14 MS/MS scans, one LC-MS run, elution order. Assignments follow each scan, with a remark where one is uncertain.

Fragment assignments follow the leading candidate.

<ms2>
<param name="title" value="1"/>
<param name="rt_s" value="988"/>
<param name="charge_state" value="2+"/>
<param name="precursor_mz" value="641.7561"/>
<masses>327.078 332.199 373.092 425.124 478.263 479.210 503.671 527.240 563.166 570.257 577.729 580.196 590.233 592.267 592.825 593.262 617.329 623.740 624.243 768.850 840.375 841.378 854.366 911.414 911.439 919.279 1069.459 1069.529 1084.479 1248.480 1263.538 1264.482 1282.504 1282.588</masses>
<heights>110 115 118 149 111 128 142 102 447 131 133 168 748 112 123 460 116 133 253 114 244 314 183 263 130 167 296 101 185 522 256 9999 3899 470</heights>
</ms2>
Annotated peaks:
m/z 590.23: y4
m/z 840.38: y6
m/z 911.41: y7
m/z 577.73: y8^2
m/z 580.20: b4
m/z 425.12: b3-18
m/z 563.17: b4-17
m/z 919.28: b6-17
m/z 1282.50: precursor
Suggested sequence: QY(ph)AHIY(ph)ATR - fairly high, 90%

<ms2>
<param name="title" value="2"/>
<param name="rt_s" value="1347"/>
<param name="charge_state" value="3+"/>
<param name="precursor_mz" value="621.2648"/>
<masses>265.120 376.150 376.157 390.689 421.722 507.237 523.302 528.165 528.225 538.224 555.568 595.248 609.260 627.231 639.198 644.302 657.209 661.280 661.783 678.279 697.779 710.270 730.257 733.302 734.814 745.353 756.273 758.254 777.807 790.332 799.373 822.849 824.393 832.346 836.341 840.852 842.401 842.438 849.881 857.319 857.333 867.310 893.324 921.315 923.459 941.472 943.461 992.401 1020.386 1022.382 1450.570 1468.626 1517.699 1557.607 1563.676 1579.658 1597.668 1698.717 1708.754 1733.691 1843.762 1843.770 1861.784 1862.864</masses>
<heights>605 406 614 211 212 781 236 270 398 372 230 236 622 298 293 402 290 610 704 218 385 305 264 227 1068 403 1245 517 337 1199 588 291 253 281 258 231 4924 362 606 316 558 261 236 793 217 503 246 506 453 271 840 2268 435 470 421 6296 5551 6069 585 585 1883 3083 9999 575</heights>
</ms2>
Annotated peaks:
m/z 507.24: y5
m/z 644.30: y6
m/z 745.35: y7
m/z 842.40: y8
m/z 941.47: y9
m/z 661.28: y11^2
m/z 1468.63: y12
m/z 734.81: y12^2
m/z 1597.67: y13
m/z 1698.72: y14
m/z 265.12: b2
m/z 921.32: b6
m/z 1020.39: b7
m/z 678.28: b10^2
m/z 1557.61: b12
m/z 824.39: y8-18
m/z 923.46: y9-18
m/z 1579.66: y13-18
m/z 790.33: y13-18^2
m/z 840.85: y14-18^2
m/z 376.15: b3-18
m/z 893.32: a6
m/z 1861.78: precursor
m/z 528.17: internal FY(ph)H
m/z 538.22: internal PTHSD
m/z 609.26: internal PTHSDA
m/z 627.23: internal FY(ph)HV
m/z 657.21: internal EFY(ph)H
m/z 661.78: y11^2 iso1
Suggested sequence: YTEFY(ph)HVPTHSDASK - high, 99%

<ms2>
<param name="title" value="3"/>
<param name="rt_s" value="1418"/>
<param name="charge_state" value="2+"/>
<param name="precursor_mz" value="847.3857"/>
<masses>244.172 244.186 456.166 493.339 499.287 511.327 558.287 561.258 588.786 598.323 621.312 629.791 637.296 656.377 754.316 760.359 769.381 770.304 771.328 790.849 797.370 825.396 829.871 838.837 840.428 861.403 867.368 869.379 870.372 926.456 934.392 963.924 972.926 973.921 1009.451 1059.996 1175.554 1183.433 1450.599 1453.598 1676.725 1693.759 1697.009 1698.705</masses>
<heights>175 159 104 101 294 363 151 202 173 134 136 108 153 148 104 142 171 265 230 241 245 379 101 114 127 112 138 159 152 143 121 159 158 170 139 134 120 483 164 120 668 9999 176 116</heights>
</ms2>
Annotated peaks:
m/z 511.33: y5
m/z 825.40: y7
m/z 1175.55: y10
m/z 760.36: y14^2
m/z 770.30: b8
m/z 869.38: b9
m/z 1183.43: b11
m/z 1450.60: b14
m/z 1693.76: precursor
Suggested sequence: SSEGSAHNVAY(ph)PGIPK - fairly high, 90%

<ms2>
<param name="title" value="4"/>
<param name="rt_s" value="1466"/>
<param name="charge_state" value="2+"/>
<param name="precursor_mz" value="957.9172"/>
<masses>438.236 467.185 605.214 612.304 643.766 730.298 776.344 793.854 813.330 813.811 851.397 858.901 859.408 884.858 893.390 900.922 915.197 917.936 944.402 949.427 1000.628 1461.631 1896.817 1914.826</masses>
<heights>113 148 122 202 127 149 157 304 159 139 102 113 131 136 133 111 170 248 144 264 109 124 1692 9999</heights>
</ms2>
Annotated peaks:
m/z 438.24: y3
m/z 893.39: y14^2
m/z 467.19: b4
m/z 884.86: b14^2
m/z 730.30: b12-18^2
m/z 1914.83: precursor
Suggested sequence: EAEHLY(ph)HTLESSYQK - medium, 75%; else EAEHLYHT(ph)LESSYQK - very low, 10%; else other - very low, 15%
Localization is not certain.

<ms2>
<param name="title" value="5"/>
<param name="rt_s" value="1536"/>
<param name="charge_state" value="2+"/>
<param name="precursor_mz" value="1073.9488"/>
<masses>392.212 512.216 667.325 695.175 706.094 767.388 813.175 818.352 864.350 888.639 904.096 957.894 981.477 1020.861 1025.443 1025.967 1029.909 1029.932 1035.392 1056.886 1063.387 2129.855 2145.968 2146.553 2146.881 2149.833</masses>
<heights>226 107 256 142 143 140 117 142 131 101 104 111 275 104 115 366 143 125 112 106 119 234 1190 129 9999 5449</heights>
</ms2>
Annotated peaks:
m/z 392.21: y4
m/z 667.33: y7
m/z 818.35: y16^2
m/z 512.22: b4
m/z 2146.88: precursor
Suggested sequence: SFNYS(ph)PNSSTSEVSSTSASK - very low, 20%; else SFNYSPNSSTS(ph)EVSSTSASK - very low, 15%; else SFNYSPNSS(ph)TSEVSSTSASK - very low, 10%; else SFNYSPNS(ph)STSEVSSTSASK - very low, 5%; else other - low, 50%
Localization is not certain.

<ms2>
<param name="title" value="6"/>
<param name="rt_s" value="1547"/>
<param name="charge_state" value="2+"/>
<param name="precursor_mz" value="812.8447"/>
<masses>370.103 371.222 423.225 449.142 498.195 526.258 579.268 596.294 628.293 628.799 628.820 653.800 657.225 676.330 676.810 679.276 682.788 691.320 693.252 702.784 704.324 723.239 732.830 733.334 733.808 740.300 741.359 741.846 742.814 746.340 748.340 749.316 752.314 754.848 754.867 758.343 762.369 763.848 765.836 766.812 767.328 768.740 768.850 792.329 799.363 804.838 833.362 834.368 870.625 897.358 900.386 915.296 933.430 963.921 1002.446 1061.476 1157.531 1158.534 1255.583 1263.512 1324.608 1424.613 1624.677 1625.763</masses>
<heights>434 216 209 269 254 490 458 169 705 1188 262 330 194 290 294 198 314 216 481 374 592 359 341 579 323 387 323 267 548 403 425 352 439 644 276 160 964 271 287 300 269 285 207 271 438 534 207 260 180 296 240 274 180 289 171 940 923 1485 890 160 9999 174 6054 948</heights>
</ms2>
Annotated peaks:
m/z 526.26: y4
m/z 746.34: y6
m/z 833.36: y7
m/z 1061.48: y9
m/z 1158.53: y10
m/z 1255.58: y11
m/z 628.29: y11^2
m/z 370.10: b3
m/z 693.25: b6
m/z 792.33: b7
m/z 1324.61: y12-98
m/z 702.78: y12-18^2
m/z 449.14: b4-18
m/z 763.85: precursor-98^2
m/z 1624.68: precursor
m/z 423.23: internal PPEV
Suggested sequence: TTS(ph)PPEVSGYSYEK - medium, 70%; else TT(ph)SPPEVSGYSYEK - very low, 15%; else T(ph)TSPPEVSGYSYEK - very low, 10%
Localization is not certain.

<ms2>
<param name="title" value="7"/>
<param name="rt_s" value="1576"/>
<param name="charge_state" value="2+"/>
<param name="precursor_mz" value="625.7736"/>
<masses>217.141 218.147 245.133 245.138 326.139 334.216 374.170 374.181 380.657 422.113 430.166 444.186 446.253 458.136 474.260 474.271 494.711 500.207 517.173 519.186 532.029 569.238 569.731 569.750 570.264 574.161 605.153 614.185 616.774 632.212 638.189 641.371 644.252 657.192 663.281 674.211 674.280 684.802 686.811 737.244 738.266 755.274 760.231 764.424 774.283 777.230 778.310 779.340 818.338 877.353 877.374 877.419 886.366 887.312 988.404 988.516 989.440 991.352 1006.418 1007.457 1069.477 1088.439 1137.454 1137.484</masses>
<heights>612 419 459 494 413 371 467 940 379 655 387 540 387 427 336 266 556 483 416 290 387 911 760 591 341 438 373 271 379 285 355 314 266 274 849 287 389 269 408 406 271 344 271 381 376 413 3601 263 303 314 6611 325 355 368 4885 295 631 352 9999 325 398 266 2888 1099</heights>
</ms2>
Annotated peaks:
m/z 663.28: y5
m/z 778.31: y6
m/z 877.37: y7
m/z 1006.42: y8
m/z 1137.45: y9
m/z 569.24: y9^2
m/z 245.13: b2
m/z 374.17: b3
m/z 988.40: y8-18
m/z 494.71: y8-18^2
m/z 570.26: b5-18
m/z 217.14: a2
m/z 616.77: precursor-18^2
m/z 458.14: internal VDY(ph)
m/z 517.17: internal Y(ph)SVS
Suggested sequence: IMEVDY(ph)SVSK - high, 98%

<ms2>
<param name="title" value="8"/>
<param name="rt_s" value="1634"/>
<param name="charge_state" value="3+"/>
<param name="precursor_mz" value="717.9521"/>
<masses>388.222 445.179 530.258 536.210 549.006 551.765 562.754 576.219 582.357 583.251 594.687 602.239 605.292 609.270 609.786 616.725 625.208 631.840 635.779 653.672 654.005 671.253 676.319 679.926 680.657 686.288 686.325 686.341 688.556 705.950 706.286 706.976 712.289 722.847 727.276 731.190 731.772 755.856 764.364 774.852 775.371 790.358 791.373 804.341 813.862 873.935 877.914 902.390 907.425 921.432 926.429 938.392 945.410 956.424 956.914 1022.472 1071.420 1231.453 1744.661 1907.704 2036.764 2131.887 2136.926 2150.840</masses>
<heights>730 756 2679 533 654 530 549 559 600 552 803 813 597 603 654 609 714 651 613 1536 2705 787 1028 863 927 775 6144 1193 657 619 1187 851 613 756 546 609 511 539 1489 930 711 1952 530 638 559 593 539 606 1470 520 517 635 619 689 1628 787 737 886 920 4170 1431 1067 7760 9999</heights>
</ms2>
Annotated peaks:
m/z 388.22: y4
m/z 790.36: y8
m/z 1071.42: b8
m/z 536.21: b8^2
m/z 1231.45: b9
Suggested sequence: YVHY(ph)EIDAC(cam)MDSEAPGSK - low, 55%; else other - low, 45%

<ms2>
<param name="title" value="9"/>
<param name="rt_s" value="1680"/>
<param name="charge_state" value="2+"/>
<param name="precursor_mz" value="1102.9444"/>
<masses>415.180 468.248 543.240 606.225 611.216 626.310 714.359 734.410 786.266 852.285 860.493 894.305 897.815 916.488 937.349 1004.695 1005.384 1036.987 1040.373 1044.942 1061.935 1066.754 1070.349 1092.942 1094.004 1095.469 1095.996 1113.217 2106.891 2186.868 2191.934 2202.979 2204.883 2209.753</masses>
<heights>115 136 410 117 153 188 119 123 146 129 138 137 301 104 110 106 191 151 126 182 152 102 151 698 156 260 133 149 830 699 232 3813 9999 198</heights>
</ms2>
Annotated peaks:
m/z 606.23: y4
m/z 714.36: b6
m/z 2204.88: precursor
Suggested sequence: KLDVEEPDS(ph)ANSSFY(ph)STR - very low, 10%; else KLDVEEPDSANS(ph)SFY(ph)STR - very low, 10%; else KLDVEEPDSANSS(ph)FY(ph)STR - very low, 10%; else KLDVEEPDS(ph)ANSSFYS(ph)TR - very low, 10%; else other - low, 60%
Localization is not certain.

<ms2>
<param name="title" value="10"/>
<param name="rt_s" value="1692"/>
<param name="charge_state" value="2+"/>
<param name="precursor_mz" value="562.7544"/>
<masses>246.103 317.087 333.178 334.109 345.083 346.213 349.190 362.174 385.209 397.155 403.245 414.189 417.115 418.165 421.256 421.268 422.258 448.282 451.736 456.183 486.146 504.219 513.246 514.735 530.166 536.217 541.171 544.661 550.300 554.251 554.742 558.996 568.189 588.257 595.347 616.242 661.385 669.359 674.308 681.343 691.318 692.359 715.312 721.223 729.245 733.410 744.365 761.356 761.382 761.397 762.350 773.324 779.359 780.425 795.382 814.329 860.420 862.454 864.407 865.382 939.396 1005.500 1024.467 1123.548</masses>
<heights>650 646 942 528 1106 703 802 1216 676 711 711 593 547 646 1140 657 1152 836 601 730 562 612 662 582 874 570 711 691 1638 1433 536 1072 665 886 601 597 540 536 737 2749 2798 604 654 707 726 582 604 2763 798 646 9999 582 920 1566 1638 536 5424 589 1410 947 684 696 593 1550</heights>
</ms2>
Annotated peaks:
m/z 448.28: y4
m/z 595.35: y5
m/z 780.43: y7
m/z 345.08: b2
m/z 530.17: b4
m/z 692.36: y6-17
m/z 317.09: a2
m/z 554.25: precursor-17^2
Suggested sequence: TY(ph)ANFSITK - medium, 80%; else T(ph)YANFSITK - very low, 5%
Localization is not certain.

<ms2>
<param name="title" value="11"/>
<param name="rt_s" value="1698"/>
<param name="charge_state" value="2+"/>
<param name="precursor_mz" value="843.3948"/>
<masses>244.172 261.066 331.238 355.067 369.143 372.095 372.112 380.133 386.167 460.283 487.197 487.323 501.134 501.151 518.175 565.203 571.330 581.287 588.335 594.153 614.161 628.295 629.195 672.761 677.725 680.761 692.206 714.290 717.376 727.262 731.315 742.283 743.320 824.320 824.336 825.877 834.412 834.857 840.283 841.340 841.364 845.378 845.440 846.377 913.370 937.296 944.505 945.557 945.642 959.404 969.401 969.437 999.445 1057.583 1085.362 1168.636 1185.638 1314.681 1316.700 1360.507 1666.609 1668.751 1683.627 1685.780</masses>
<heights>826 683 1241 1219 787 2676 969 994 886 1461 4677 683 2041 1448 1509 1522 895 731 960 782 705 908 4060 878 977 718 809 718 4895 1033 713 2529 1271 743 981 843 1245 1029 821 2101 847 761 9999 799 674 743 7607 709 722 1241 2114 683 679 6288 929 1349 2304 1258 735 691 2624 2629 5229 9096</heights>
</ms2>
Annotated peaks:
m/z 331.24: y3
m/z 460.28: y4
m/z 588.34: y5
m/z 717.38: y6
m/z 845.44: y7
m/z 944.51: y8
m/z 1057.58: y9
m/z 1185.64: y10
m/z 1314.68: y11
m/z 372.10: b2
m/z 501.13: b3
m/z 629.20: b4
m/z 742.28: b5
m/z 841.34: b6
m/z 969.40: b7
m/z 1168.64: y10-17
m/z 355.07: b2-17
m/z 824.32: b6-17
m/z 1685.78: precursor
m/z 386.17: internal QEQ
Suggested sequence: Y(ph)QEQLVQEQELAK - high, 99%

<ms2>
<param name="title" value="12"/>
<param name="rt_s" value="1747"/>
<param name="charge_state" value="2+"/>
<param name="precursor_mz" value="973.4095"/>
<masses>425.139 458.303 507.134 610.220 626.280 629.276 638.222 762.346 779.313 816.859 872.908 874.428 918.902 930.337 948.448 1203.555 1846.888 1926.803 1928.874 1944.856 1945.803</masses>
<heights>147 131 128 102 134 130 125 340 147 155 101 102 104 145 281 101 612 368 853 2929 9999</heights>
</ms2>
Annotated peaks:
m/z 948.45: y7
m/z 762.35: y12^2
m/z 638.22: b5
m/z 1203.56: y9-18
m/z 1945.80: precursor
Suggested sequence: DFC(cam)SQSC(cam)LSTY(ph)ELKK - very low, 35%; else DFC(cam)SQSC(cam)LS(ph)TYELKK - very low, 15%; else DFC(cam)SQSC(cam)LST(ph)YELKK - very low, 5%; else other - low, 45%
Localization is not certain.

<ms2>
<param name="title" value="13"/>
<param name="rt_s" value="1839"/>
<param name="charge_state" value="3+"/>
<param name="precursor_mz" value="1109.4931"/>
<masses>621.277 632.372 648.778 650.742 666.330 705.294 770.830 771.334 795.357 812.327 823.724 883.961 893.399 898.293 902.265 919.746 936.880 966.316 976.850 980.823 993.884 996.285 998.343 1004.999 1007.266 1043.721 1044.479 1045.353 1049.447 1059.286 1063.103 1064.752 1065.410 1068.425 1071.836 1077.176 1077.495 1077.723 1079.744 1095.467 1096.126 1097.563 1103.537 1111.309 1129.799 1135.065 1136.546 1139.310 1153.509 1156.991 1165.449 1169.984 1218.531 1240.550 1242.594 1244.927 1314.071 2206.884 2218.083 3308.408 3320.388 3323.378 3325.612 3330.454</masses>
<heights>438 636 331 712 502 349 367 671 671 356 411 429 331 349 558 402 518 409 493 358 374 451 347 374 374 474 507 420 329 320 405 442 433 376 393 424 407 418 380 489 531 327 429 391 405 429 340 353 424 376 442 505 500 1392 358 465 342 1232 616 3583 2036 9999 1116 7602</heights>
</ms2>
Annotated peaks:
m/z 893.40: y8
m/z 1153.51: b23^2
m/z 650.74: y11-17^2
Suggested sequence: AAFTTPDHAPLSPQSSVASSGS(ph)EQTEEQGSSR - very low, 15%; else AAFTTPDHAPLSPQSSVASS(ph)GSEQTEEQGSSR - very low, 10%; else AAFTTPDHAPLSPQSSVAS(ph)SGSEQTEEQGSSR - very low, 10%; else AAFTTPDHAPLS(ph)PQSSVASSGSEQTEEQGSSR - very low, 5%; else other - low, 60%
Localization is not certain.

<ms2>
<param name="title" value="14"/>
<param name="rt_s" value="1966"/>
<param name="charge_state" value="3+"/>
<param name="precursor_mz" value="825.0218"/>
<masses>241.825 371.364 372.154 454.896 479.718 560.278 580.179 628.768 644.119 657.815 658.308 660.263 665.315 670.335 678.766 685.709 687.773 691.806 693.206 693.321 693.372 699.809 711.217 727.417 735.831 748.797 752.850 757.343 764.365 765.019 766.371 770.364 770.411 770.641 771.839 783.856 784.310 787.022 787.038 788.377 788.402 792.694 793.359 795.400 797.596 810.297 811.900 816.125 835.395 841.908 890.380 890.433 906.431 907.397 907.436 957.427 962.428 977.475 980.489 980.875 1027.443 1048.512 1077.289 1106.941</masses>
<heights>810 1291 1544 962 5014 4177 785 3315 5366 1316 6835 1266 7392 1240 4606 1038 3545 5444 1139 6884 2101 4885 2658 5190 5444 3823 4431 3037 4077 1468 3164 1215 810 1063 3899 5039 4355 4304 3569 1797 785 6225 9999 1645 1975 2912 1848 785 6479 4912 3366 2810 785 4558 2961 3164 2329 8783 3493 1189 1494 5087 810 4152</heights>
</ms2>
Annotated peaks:
m/z 693.32: y7
m/z 764.37: y8
m/z 835.40: y9
m/z 906.43: y10
m/z 977.48: y11
m/z 1048.51: y12
m/z 560.28: y13^2
m/z 748.80: b12^2
m/z 784.31: b13^2
m/z 1106.94: b20^2
m/z 628.77: b10-98^2
m/z 699.81: b12-98^2
m/z 907.40: b17-98^2
Suggested sequence: (ac)-S(ph)DQKKEEEEEAAAAAAMATEGGK - fairly high, 90%

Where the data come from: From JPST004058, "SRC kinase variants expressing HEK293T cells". Derived from Homo sapiens. HEK293T cells expressing GFP-fused SRC kinase domain variants were compared with GFP-only control cells. Phosphopeptides were enriched and analysed by phosphoproteomics to study the effects of the variants. Recorded for this sample: strain: HEK293T; material: cell lysate; extract: TiO2 phosphopeptide enrichment. The digesting enzyme was trypsin.